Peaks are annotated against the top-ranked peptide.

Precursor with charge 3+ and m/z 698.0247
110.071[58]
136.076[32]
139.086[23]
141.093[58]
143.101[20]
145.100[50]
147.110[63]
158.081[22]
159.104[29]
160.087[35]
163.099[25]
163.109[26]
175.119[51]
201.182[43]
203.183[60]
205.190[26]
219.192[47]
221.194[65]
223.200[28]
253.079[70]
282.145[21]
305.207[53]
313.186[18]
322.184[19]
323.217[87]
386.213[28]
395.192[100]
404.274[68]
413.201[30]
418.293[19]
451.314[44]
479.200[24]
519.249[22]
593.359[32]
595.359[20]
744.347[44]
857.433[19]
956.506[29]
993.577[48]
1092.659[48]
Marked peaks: y1 +R at 175.119, y6 at 744.347, y7 +I at 857.433, y8 +V at 956.506
Assignment: [iTRAQ8plex]-AGSC[Propionamide]SQQVVIPDDLER 35%

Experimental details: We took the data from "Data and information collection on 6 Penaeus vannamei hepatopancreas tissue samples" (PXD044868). The sample under study is from Penaeus vannamei. Recorded for this sample: material: hepatopancreas; treatment: white spot syndrome virus infection; time: 12 h post infection. Protease: trypsin. The measurements were made on Q Exactive HF.